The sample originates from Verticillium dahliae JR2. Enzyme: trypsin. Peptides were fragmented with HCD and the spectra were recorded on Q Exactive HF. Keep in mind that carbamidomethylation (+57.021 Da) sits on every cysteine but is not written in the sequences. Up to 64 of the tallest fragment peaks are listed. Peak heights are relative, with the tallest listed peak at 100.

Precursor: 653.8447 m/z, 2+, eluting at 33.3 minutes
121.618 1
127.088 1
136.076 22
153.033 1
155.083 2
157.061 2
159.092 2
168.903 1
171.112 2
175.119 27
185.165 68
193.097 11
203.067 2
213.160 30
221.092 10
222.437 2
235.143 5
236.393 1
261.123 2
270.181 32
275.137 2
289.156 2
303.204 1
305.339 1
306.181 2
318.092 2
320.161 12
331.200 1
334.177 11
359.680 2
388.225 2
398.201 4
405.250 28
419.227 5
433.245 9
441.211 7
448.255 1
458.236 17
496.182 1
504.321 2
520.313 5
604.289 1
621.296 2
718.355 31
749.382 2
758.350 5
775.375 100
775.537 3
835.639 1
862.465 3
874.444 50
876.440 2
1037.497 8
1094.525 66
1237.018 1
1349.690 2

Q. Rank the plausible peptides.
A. VIGYVGPYPADR - 99%

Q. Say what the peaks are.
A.
ion	m/z
internal-GP-CO	127.088
immonium Y	136.076
internal-GP	155.083
internal-IG	171.112
y1+	175.119
a2+	185.165
internal-GY-CO	193.097
b2+	213.160
internal-GY	221.092
internal-PY	261.123
b3+	270.181
internal-GYV	320.161
internal-IGY	334.177
y6++	359.680
a4+	405.250
b4+	433.245
y4-NH3+	441.211
y4+	458.236
y5+	621.296
y6+	718.355
y7-NH3+	758.350
y7+	775.375
y8+	874.444
y9+	1037.497
y10+	1094.525

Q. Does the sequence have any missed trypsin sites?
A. There are none.

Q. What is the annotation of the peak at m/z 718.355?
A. The peak at m/z 718.355 is assigned to y6+, which represents the last 6 residues (PYPADR), charge 1+.

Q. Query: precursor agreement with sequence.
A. Calculated m/z 653.8431 implies an error of +2.4 ppm.

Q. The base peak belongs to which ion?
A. Peak m/z 775.375 -> y7+: the last 7 residues (GPYPADR), charge 1+.